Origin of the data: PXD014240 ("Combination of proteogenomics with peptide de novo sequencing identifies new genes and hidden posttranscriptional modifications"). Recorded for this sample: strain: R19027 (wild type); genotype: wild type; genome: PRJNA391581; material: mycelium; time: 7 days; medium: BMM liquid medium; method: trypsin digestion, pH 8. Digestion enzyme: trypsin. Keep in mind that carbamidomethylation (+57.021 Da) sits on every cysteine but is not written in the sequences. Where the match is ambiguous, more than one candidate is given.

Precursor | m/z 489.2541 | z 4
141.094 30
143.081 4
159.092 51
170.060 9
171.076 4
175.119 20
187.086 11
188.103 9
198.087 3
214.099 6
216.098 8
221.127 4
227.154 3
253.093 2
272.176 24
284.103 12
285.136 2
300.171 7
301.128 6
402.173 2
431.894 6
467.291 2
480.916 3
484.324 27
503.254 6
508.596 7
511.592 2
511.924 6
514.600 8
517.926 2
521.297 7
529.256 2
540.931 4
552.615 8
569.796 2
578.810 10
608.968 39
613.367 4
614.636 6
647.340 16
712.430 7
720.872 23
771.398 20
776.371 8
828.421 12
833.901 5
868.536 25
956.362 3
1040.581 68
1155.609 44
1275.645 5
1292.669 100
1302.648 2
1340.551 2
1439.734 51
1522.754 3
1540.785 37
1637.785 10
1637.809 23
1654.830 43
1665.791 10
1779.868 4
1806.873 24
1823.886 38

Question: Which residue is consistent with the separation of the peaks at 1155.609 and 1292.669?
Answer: The spacing of 137.060 matches histidine (H), whose residue mass is 137.059.

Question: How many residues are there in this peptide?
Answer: Length: 16 residues.

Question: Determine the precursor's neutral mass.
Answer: Neutral mass = 4 × (m/z − 1.00728) = 1952.987 Da.

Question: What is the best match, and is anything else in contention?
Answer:
  LWNTFHDGDRVEPIVR (high)

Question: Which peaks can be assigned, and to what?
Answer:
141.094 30 ?
143.081 4 ?
159.092 51 W immonium
170.060 9 ?
171.076 4 ?
175.119 20 y1
187.086 11 ?
188.103 9 int. NT-CO
198.087 3 int. NT-H2O
214.099 6 ?
216.098 8 int. NT
221.127 4 ?
227.154 3 ?
253.093 2 int. HD
272.176 24 a2
284.103 12 ?
285.136 2 int. FH
300.171 7 b2
301.128 6 int. WN
402.173 2 int. WNT
431.894 6 ?
467.291 2 ?
480.916 3 ?
484.324 27 y4
503.254 6 ?
508.596 7 ?
511.592 2 ?
511.924 6 ?
514.600 8 ?
517.926 2 ?
521.297 7 ?
529.256 2 ?
540.931 4 ?
552.615 8 ?
569.796 2 y10-NH3(2+)
578.810 10 ?
608.968 39 ?
613.367 4 y5
614.636 6 ?
647.340 16 ?
712.430 7 y6
720.872 23 ?
771.398 20 ?
776.371 8 ?
828.421 12 ?
833.901 5 ?
868.536 25 y7
956.362 3 ?
1040.581 68 y9
1155.609 44 y10
1275.645 5 y11-NH3
1292.669 100 y11
1302.648 2 ?
1340.551 2 ?
1439.734 51 y12
1522.754 3 ?
1540.785 37 y13
1637.785 10 ?
1637.809 23 y14-NH3
1654.830 43 y14
1665.791 10 ?
1779.868 4 b15
1806.873 24 ?
1823.886 38 y15-NH3